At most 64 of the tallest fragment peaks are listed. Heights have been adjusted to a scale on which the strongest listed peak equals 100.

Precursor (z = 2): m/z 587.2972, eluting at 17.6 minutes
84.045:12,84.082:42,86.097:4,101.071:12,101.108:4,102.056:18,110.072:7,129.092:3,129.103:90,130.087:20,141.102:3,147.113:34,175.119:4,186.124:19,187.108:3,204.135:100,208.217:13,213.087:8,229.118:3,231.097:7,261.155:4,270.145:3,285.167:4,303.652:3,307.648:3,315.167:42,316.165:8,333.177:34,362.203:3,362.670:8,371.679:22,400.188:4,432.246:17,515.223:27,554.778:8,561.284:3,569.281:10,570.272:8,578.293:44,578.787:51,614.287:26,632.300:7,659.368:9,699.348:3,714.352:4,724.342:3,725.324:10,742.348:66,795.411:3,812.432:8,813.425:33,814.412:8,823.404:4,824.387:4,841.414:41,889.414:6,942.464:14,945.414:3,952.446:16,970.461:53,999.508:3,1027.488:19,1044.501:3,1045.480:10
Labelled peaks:
y1 +K	147.113
y2 +G	204.135
y3 +E	333.177
y4 +V	432.246
y6 +VQ	659.368
y8 +DD	889.414
b2 +QR	285.167
b3 +D	400.188
b4 +D	515.223
b5 +V	614.287
b5²⁺	307.648
b6 +Q	742.348
b6²⁺	371.679
b7 +V	841.414
b8 +E	970.461
b9 +G	1027.488
y1-H2O	129.103
y1-NH3	130.087
y2-H2O	186.124
y2-NH3	187.108
y3-H2O	315.167
b6-H2O	724.342
b6-NH3	725.324
b6-H2O²⁺	362.670
b7-H2O	823.404
b7-NH3	824.387
b8-H2O	952.446
a1	101.071
a6	714.352
a7	813.425
a8	942.464
parent-H2O²⁺	578.293
parent-NH3²⁺	578.787
internal VE	229.118
E-H2O immonium	84.045
K-NH3 immonium	84.082
K immonium	101.108
E immonium	102.056
Best candidate: QRDDVQVEGK (prob. 0.99)
Modified residues: none; Elemental formula: C47H80N16O19; Calculated mass: 1172.5786 Da; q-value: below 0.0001; Order not fixed by the main ion series: Q1-R2

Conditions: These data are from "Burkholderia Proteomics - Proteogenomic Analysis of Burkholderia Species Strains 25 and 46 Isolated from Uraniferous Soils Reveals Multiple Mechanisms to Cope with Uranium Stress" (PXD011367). Biological source: Burkholderia sp. H5.7(2011). Sample details: strain: SRS-46; genome: SAMN08567954; material: cells; treatment: untreated (no uranium); dose: 0 µM uranium; time: 1 day; medium: 4 M medium with 0.04% yeast extract. Peptides were produced with trypsin as the protease. The mass spectrometer used for acquisition was Q Exactive.